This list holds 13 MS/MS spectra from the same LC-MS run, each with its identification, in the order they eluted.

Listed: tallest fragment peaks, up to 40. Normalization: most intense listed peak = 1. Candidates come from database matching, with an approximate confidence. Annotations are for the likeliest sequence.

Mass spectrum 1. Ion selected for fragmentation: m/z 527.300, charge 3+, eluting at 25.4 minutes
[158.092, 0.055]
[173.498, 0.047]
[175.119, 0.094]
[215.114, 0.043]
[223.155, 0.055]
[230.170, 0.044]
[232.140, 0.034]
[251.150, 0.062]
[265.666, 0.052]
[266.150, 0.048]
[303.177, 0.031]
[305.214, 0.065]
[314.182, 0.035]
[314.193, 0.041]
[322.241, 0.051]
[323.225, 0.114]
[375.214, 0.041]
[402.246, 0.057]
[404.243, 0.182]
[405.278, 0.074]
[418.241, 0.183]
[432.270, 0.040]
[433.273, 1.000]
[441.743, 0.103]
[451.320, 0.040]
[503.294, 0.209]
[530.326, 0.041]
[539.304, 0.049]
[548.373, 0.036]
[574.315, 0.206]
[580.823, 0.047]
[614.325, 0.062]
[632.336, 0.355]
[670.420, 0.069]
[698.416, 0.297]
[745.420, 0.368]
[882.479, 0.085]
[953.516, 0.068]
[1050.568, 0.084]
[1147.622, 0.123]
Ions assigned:
m/z 433.273: b(1)
m/z 745.420: y(7)
m/z 632.336: y(6)
m/z 698.416: b(4)
m/z 503.294: y(5)
m/z 574.315: y(11)++
m/z 418.241: b(5)++
m/z 1147.622: y(11)
m/z 441.743: y(8)++
m/z 175.119: y(1)
m/z 882.479: y(8)
m/z 1050.568: y(10)
m/z 405.278: a(1)
m/z 670.420: a(4)
m/z 953.516: y(9)
m/z 305.214: cleaved tag
m/z 251.150: internal HL
m/z 614.325: y(6)-H2O
m/z 402.246: y(4)
m/z 223.155: internal HL-CO
m/z 158.092: y(1)-NH3
m/z 539.304: b(7)++
m/z 266.150: internal PPA
m/z 580.823: b(8)-H2O++
m/z 215.114: y(2)-NH3
m/z 530.326: b(2)
m/z 314.182: y(3)-NH3
m/z 232.140: y(2)
Top candidate: [TMTpro]-QPPAHLETAVGR, probability 0.99
Mods: a TMTpro tag on the N-terminus | Species: Rattus norvegicus

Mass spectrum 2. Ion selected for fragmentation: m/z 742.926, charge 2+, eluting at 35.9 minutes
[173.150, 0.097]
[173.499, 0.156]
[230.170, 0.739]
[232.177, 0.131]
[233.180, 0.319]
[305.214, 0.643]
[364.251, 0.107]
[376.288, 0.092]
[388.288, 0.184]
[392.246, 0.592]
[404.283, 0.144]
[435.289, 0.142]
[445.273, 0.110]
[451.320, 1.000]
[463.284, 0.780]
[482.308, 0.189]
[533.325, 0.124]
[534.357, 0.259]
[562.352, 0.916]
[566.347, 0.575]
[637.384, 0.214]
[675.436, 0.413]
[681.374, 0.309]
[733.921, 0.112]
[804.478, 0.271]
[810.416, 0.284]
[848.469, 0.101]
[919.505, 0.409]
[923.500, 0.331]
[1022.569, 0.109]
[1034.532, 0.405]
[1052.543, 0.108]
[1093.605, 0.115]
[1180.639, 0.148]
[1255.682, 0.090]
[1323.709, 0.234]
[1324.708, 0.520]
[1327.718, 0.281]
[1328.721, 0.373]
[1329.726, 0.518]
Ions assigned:
m/z 451.320: y(1)
m/z 562.352: b(3)
m/z 463.284: b(2)
m/z 305.214: cleaved tag
m/z 392.246: b(1)
m/z 566.347: y(2)
m/z 675.436: b(4)
m/z 919.505: b(6)
m/z 1034.532: b(7)
m/z 923.500: y(5)
m/z 681.374: y(3)
m/z 810.416: y(4)
m/z 804.478: b(5)
m/z 534.357: a(3)
m/z 435.289: a(2)
m/z 1093.605: y(7)
m/z 733.921: precursor-H2O++
m/z 445.273: b(2)-H2O
m/z 1022.569: y(6)
m/z 364.251: a(1)
Top candidate: [TMTpro]-SAVLEDDK[TMTpro], probability 0.99
Mods: a TMTpro tag on the N-terminus and a TMTpro tag on K8 | Species: Rattus norvegicus

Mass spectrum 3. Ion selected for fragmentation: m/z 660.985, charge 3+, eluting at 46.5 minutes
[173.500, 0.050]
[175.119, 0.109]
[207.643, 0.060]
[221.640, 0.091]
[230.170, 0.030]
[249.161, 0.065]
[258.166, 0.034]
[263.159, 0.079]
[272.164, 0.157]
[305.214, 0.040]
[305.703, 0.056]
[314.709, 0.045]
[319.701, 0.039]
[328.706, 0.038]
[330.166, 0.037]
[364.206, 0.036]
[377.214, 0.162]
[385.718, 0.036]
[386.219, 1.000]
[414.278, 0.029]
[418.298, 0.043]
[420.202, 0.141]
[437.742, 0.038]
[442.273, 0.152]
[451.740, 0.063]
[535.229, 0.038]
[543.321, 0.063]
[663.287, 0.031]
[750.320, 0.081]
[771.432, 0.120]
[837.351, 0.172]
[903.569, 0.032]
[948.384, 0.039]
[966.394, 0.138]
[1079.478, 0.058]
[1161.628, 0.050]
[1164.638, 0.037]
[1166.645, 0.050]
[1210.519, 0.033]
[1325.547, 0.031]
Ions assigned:
m/z 386.219: b(4)++
m/z 837.351: y(7)
m/z 377.214: b(4)-H2O++
m/z 272.164: b(2)++
m/z 442.273: b(1)
m/z 420.202: y(3)
m/z 966.394: y(8)
m/z 771.432: b(4)
m/z 175.119: y(1)
m/z 221.640: b(1)++
m/z 750.320: y(6)
m/z 263.159: b(2)-H2O++
m/z 451.740: b(5)++
m/z 543.321: b(2)
m/z 1079.478: y(9)
m/z 305.214: cleaved tag
m/z 948.384: y(8)-H2O
m/z 319.701: b(3)-H2O++
m/z 328.706: b(3)++
m/z 535.229: y(4)
m/z 330.166: internal TLD
m/z 1210.519: y(10)
m/z 1325.547: y(11)
m/z 663.287: y(5)
m/z 414.278: a(1)
Top candidate: [TMTpro]-HTLDMLESSQDNMR, probability 0.99
Mods: a TMTpro tag on the N-terminus | Species: Rattus norvegicus

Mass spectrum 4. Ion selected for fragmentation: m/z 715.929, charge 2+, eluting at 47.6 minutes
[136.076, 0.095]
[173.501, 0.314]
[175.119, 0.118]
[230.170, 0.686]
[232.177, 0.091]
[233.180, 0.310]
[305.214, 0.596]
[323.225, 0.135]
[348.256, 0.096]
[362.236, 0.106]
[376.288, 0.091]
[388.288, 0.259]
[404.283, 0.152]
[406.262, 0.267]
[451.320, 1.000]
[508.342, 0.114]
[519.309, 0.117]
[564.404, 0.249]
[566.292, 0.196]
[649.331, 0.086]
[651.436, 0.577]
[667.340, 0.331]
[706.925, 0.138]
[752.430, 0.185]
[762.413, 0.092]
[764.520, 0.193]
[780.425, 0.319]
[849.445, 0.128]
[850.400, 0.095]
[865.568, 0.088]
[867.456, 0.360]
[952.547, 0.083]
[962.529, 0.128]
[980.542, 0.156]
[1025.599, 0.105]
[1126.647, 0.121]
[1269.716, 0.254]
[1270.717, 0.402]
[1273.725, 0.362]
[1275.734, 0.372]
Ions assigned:
m/z 451.320: y(1)
m/z 305.214: cleaved tag
m/z 651.436: y(3)
m/z 867.456: b(5)
m/z 667.340: b(3)
m/z 780.425: b(4)
m/z 406.262: b(1)
m/z 564.404: y(2)
m/z 566.292: b(2)
m/z 764.520: y(4)
m/z 752.430: a(4)
m/z 980.542: b(6)
m/z 706.925: precursor-H2O++
m/z 849.445: b(5)-H2O
m/z 962.529: b(6)-H2O
m/z 1025.599: y(6)
m/z 762.413: b(4)-H2O
m/z 865.568: y(5)
m/z 649.331: b(3)-H2O
m/z 952.547: a(6)
Top candidate: [TMTpro]-TC[Carbamidomethyl]TLSLK[TMTpro], probability 0.99
Mods: a TMTpro tag on the N-terminus, carbamidomethylation on C2 and a TMTpro tag on K7

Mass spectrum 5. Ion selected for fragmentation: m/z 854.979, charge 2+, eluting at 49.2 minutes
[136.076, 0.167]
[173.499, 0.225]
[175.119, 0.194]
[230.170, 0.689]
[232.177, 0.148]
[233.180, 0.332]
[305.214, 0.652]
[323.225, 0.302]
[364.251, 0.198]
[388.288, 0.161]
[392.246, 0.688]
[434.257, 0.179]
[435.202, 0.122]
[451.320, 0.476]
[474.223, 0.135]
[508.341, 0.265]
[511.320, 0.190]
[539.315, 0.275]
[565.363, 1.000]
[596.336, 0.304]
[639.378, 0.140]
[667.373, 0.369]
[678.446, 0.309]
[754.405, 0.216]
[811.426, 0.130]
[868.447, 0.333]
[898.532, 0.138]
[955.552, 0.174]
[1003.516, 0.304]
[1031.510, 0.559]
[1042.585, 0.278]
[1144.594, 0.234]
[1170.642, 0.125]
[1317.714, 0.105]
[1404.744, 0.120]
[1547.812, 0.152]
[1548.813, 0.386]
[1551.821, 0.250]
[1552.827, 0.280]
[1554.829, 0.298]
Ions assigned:
m/z 565.363: y(3)
m/z 392.246: b(1)
m/z 305.214: cleaved tag
m/z 1031.510: b(8)
m/z 451.320: y(1)
m/z 667.373: b(4)
m/z 868.447: b(7)
m/z 678.446: y(4)
m/z 596.336: b(3)
m/z 1003.516: a(8)
m/z 1042.585: y(8)
m/z 539.315: b(2)
m/z 508.341: y(2)
m/z 1144.594: b(9)
m/z 754.405: b(5)
m/z 364.251: a(1)
m/z 511.320: a(2)
m/z 955.552: y(7)
m/z 136.076: imm. Y
m/z 639.378: a(4)
m/z 898.532: y(6)
m/z 811.426: b(6)
m/z 1170.642: y(10)
m/z 1317.714: y(11)
Top candidate: [TMTpro]-SFGASGGYIGGK[TMTpro], probability 0.99
Mods: a TMTpro tag on the N-terminus and a TMTpro tag on K12 | Species: Rattus norvegicus

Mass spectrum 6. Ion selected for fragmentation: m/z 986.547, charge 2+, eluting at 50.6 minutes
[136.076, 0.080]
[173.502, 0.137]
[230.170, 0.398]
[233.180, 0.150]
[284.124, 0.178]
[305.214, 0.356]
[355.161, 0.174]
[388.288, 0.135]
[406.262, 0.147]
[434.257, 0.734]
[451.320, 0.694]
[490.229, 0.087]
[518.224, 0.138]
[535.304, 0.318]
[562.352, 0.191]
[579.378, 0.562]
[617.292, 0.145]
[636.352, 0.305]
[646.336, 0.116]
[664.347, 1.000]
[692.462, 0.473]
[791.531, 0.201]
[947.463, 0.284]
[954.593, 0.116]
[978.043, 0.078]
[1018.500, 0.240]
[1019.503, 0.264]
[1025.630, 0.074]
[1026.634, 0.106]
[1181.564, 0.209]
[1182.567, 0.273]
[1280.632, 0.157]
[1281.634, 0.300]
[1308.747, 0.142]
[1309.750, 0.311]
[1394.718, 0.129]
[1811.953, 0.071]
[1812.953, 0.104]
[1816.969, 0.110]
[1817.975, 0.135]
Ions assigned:
m/z 664.347: b(3)
m/z 434.257: b(1)
m/z 451.320: y(1)
m/z 579.378: y(2)
m/z 692.462: y(3)
m/z 305.214: cleaved tag
m/z 535.304: b(2)
m/z 636.352: a(3)
m/z 947.463: b(6)
m/z 1182.567: b(8) 13C
m/z 1019.503: b(7) 13C
m/z 1018.500: b(7)
m/z 1181.564: b(8)
m/z 791.531: y(4)
m/z 562.352: y(2)-NH3
m/z 284.124: internal EPG
m/z 355.161: internal PGEA
m/z 1280.632: b(9)
m/z 406.262: a(1)
m/z 617.292: internal PGEAYV
m/z 1308.747: y(9)
m/z 518.224: internal PGEAY
m/z 954.593: y(5)
m/z 646.336: b(3)-H2O
m/z 136.076: imm. Y
m/z 978.043: precursor-NH3++
m/z 1025.630: y(6)
Top candidate: [TMTpro]-ETEPGEAYVIQK[TMTpro], probability 0.99
Mods: a TMTpro tag on the N-terminus and a TMTpro tag on K12 | Species: Rattus norvegicus

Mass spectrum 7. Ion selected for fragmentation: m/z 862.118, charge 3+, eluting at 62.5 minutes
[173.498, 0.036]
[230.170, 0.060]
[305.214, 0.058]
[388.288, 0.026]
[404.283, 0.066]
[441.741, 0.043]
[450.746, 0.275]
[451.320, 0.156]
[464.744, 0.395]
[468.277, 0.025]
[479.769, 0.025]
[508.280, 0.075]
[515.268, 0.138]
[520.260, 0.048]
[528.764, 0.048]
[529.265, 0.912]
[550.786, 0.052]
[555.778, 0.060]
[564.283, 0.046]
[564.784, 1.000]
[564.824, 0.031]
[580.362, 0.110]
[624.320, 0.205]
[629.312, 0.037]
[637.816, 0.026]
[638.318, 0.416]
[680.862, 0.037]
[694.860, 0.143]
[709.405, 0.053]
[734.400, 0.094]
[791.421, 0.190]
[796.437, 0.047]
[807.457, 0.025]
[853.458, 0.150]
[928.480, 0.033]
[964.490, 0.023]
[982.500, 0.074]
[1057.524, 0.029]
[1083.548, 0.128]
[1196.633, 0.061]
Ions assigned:
m/z 564.784: b(9)++
m/z 529.265: b(8)++
m/z 638.318: b(10)++
m/z 464.744: b(7)++
m/z 791.421: b(6)
m/z 451.320: y(1)
m/z 853.458: y(5)
m/z 694.860: b(11)++
m/z 1083.548: y(7)
m/z 580.362: y(2)
m/z 734.400: b(5)
m/z 982.500: y(6)
m/z 404.283: b(1)
m/z 1196.633: y(8)
m/z 555.778: b(9)-H2O++
m/z 305.214: cleaved tag
m/z 709.405: y(3)
m/z 520.260: b(8)-H2O++
m/z 796.437: y(4)
m/z 629.312: b(10)-H2O++
m/z 928.480: b(7)
m/z 1057.524: b(8)
m/z 964.490: y(6)-H2O
Top candidate: [TMTpro]-VGGTDGHEAFLLTEGSEEK[TMTpro], probability 0.99
Mods: a TMTpro tag on the N-terminus and a TMTpro tag on K19 | Species: Rattus norvegicus

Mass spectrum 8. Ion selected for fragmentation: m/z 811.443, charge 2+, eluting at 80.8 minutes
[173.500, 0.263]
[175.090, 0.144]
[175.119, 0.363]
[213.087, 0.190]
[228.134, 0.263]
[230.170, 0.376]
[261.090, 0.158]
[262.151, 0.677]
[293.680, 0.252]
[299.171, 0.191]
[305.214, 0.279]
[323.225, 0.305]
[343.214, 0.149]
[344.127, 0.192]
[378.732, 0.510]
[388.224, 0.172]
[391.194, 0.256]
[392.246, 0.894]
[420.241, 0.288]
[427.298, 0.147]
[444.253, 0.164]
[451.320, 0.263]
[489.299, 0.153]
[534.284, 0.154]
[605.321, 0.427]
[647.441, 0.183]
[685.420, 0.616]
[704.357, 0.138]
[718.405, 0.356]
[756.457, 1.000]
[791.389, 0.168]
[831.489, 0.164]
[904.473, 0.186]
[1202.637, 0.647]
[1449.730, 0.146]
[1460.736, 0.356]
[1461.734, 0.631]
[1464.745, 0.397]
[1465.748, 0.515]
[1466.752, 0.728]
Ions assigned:
m/z 392.246: a(1)
m/z 262.151: y(2)
m/z 1202.637: y(11)
m/z 605.321: b(3)
m/z 175.119: y(1)
m/z 718.405: b(4)
m/z 420.241: b(1)
m/z 305.214: cleaved tag
m/z 391.194: y(3)
m/z 299.171: internal NAL
m/z 904.473: y(8)
m/z 791.389: y(7)
m/z 831.489: b(5)
m/z 534.284: b(2)
m/z 704.357: y(6)
Top candidate: [TMTpro]-DNALLSAIEESR, probability 0.90
Mods: a TMTpro tag on the N-terminus | Species: Rattus norvegicus

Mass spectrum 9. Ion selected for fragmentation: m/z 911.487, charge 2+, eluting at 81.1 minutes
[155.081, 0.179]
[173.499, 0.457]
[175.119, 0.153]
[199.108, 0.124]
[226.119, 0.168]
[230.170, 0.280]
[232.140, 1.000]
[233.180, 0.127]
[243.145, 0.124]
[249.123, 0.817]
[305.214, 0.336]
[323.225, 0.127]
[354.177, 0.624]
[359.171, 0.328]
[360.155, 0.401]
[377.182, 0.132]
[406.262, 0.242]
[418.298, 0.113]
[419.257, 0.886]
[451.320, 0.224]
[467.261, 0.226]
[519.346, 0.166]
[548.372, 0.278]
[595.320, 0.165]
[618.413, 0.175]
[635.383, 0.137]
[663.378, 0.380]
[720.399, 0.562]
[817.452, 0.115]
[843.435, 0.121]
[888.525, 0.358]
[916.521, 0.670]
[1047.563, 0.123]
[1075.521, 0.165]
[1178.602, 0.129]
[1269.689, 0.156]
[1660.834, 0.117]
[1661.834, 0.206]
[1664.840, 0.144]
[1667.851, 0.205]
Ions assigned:
m/z 232.140: y(2)
m/z 305.214: cleaved tag
m/z 406.262: b(1)
m/z 618.413: b(3)
m/z 519.346: b(2)
m/z 1075.521: y(10)
m/z 175.119: y(1)
m/z 1178.602: b(8)
m/z 1047.563: b(7)
Top candidate: [TMTpro]-TLVENGEMILADGR, probability 0.99
Mods: a TMTpro tag on the N-terminus

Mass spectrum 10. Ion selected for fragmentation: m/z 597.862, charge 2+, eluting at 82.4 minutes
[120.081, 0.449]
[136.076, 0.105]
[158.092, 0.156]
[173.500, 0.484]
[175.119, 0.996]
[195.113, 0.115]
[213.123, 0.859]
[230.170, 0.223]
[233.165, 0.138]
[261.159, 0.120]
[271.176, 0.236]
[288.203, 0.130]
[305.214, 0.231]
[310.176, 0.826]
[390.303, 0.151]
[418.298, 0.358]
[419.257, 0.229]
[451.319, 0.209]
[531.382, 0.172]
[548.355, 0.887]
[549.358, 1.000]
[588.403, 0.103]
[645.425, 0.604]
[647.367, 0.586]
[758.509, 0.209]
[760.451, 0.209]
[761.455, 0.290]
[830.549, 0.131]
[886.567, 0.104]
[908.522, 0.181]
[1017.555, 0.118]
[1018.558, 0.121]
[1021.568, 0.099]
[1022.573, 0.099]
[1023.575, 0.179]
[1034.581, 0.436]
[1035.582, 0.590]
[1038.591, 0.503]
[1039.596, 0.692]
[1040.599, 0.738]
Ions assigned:
m/z 175.119: y(1)
m/z 645.425: b(3)
m/z 120.081: imm. F
m/z 271.176: y(2)-NH3
m/z 305.214: cleaved tag
m/z 419.257: b(1)
m/z 760.451: b(4)
m/z 158.092: y(1)-NH3
m/z 288.203: y(2)
Top candidate: [TMTpro]-NLLDFLR, probability 0.95
Mods: a TMTpro tag on the N-terminus

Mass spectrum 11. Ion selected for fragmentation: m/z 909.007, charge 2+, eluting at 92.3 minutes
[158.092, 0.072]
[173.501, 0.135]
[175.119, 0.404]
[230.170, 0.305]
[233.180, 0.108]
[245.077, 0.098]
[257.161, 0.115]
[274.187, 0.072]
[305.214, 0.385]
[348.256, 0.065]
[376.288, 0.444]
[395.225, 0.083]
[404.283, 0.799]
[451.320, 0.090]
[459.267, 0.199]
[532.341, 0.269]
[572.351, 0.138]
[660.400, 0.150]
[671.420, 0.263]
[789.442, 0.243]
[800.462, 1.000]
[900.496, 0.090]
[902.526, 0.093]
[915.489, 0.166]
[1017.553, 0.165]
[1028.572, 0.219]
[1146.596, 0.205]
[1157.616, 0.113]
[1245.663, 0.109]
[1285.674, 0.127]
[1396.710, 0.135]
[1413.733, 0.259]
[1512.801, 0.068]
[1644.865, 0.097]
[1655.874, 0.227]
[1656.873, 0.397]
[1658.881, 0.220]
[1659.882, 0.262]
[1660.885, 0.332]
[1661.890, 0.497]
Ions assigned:
m/z 800.462: y(7)
m/z 404.283: b(1)
m/z 376.288: a(1)
m/z 175.119: y(1)
m/z 305.214: cleaved tag
m/z 532.341: b(2)
m/z 671.420: y(6)
m/z 1413.733: y(12)
m/z 789.442: b(4)
m/z 1028.572: y(9)
m/z 1146.596: b(7)
m/z 459.267: y(4)
m/z 915.489: y(8)
m/z 1017.553: b(6)
m/z 660.400: b(3)
m/z 572.351: y(5)
m/z 1396.710: y(12)-NH3
m/z 1285.674: y(11)
m/z 257.161: y(2)-NH3
m/z 1157.616: y(10)
m/z 1245.663: b(8)
m/z 245.077: internal DE
m/z 902.526: b(5)
m/z 900.496: precursor-NH3++
m/z 274.187: y(2)
m/z 158.092: y(1)-NH3
Top candidate: [TMTpro]-VQQEIDEVIGQVR, probability 0.99
Mods: a TMTpro tag on the N-terminus

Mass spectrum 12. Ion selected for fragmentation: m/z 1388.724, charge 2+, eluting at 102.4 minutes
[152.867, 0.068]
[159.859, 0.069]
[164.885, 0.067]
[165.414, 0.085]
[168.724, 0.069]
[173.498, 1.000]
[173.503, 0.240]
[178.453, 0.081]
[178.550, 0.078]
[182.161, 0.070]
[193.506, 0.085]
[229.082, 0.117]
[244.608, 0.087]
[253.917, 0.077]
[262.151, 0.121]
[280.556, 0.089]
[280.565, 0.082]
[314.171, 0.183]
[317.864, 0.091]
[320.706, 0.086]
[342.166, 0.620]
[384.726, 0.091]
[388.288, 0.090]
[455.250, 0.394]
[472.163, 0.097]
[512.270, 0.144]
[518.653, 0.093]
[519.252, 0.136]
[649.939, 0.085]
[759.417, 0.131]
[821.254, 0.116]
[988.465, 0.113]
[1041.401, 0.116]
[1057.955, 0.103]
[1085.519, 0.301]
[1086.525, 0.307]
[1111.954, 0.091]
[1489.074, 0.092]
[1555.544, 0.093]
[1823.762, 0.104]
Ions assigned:
m/z 342.166: b(3)
m/z 455.250: b(4)
m/z 1086.525: y(10) 13C
m/z 1085.519: y(10)
m/z 314.171: a(3)
m/z 512.270: b(5)
m/z 519.252: y(4)
m/z 759.417: y(11)++
m/z 262.151: y(2)
m/z 229.082: b(2)
m/z 988.465: y(9)
Top candidate: [Acetyl]-ADLLGSILSSMEK[TMTpro]PPSLGDQESR, probability 0.90
Mods: acetylation on the N-terminus and a TMTpro tag on K13 | Species: Rattus norvegicus

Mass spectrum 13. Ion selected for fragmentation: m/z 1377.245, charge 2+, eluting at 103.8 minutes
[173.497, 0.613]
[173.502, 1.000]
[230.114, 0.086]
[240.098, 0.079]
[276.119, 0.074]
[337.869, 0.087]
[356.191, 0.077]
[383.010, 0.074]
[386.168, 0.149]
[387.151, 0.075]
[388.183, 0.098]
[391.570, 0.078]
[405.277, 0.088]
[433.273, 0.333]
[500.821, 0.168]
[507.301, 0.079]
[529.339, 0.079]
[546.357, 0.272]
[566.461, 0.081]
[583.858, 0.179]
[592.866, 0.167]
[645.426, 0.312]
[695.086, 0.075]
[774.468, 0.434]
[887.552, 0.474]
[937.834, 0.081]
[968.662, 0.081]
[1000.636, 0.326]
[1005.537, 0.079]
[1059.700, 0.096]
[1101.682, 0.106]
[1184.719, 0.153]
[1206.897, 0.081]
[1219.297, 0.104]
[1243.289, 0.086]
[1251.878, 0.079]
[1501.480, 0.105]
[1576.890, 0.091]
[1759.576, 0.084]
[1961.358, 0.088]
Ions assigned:
m/z 887.552: b(5)
m/z 774.468: b(4)
m/z 433.273: b(1)
m/z 1000.636: b(6)
m/z 645.426: b(3)
m/z 546.357: b(2)
m/z 1184.719: b(8)-H2O
m/z 386.168: y(3)-H2O
m/z 1101.682: b(7)
m/z 388.183: internal GTTQ
m/z 1576.890: b(12)-H2O
m/z 405.277: a(1)
m/z 230.114: internal TQ
m/z 356.191: internal QVQ
m/z 387.151: y(3)-NH3
m/z 276.119: y(2)
Top candidate: [TMTpro]-QIVEILTTYASAVGIGTTQVQQE, probability 0.90
Mods: a TMTpro tag on the N-terminus | Species: Rattus norvegicus

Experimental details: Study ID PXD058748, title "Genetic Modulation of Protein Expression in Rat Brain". The specimen is from Rattus norvegicus. The sample: material: whole brain. The digest was prepared with trypsin. Acquisition: HCD on Orbitrap Fusion.